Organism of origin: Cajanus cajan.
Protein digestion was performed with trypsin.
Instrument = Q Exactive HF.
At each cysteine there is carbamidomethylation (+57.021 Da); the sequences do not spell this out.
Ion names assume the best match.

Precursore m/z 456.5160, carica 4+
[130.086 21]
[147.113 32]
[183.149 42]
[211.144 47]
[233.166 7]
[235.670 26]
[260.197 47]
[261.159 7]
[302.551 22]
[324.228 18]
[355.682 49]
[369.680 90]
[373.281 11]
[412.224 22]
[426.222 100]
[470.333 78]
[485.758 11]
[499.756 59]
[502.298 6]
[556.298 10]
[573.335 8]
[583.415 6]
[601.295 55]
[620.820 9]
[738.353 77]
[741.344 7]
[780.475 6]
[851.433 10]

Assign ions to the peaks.
147.11,y1
260.20,y2
373.28,y3
470.33,y4
235.67,y4²⁺
583.42,y5
601.30,b5
738.35,b6
369.68,b6²⁺
851.43,b7
426.22,b7²⁺
499.76,b8²⁺
556.30,b9²⁺
620.82,b10²⁺
130.09,y1-NH3
183.15,int. LP-CO
211.14,int. LP
233.17,int. LF-CO
261.16,int. LF
324.23,int. LPL

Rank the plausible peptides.
IRDTDHLFLELPLLK - secure, 99%

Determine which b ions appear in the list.
b5, b6, b7, b8, b9 and b10.